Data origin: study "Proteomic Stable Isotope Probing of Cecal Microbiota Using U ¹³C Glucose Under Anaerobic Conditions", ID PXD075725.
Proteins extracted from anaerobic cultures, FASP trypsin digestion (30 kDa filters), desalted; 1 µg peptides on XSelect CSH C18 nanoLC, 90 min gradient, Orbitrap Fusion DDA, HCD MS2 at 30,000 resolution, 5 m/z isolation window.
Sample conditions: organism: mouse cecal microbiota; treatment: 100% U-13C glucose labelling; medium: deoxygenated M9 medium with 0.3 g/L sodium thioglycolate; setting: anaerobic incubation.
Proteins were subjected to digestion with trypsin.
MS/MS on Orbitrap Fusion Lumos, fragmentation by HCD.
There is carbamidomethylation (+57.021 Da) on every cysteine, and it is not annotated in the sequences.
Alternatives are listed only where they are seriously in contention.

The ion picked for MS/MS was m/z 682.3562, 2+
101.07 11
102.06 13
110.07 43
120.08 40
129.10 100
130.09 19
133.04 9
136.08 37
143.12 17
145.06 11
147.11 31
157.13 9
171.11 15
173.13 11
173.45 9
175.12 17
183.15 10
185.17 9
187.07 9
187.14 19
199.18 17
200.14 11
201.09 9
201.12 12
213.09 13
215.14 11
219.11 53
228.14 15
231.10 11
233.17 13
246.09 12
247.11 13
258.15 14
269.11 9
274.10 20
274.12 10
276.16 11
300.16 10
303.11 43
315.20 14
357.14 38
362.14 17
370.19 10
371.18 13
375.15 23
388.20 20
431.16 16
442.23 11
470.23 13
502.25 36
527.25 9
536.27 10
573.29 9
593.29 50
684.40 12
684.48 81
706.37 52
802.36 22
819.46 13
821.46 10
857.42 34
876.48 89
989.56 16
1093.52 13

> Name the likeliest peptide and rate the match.
- SGETIGIIGGTGSSK - near certain, 99%

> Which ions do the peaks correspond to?
147.11 [y1+], 536.27 [y6+], 593.29 [y7+], 706.37 [y8+], 819.46 [y9+], 876.48 [y10+], 989.56 [y11+], 145.06 [b2+], 274.10 [b3+], 375.15 [b4+], 129.10 [y1-H2O+], 130.09 [y1-NH3+], 357.14 [b4-H2O+], 470.23 [b5-H2O+], 527.25 [b6-H2O+], 228.14 [int. IGG], 102.06 [Imm-E]

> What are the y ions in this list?
y1, y6, y7, y8, y9, y10 and y11.

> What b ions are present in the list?
b2, b3 and b4.

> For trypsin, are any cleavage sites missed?
The peptide contains none.